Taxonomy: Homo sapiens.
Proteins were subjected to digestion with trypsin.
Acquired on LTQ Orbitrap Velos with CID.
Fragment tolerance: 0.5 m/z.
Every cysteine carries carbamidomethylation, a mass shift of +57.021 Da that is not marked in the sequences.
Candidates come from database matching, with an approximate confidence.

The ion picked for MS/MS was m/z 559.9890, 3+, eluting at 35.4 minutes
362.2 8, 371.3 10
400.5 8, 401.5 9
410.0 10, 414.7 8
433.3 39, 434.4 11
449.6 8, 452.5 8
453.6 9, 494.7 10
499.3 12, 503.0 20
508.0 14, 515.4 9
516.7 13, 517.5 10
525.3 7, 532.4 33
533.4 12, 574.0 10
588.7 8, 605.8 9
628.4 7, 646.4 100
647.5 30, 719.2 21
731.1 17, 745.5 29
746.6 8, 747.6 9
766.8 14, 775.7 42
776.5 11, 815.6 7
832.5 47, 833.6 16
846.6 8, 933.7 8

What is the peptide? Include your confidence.
KLEKFTVSVNVAAGSK
Reliability: 0.99

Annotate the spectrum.
y_7 (646.4) | y_9 (832.5) | y_15++ (775.7) | y_5 (433.3) | y_6 (532.4) | y_7 isotope (647.5) | y_8 (745.5) | y_14++ (719.2) | y_9 isotope (833.6) | b_9-H2O++ or y_11-H2O++ (508.0) | y_6 isotope (533.4) | b_4 (499.3) | y_5 isotope (434.4) | b_3 (371.3) | b_10++ (574.0) | b_6 (747.6) | b_8 (933.7) | b_7 (846.6) | y_8 isotope (746.6) | y_4 (362.2) | y_9-NH3 (815.6)

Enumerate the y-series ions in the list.
y4, y5, y6, y7, y8, y9, y14 and y15.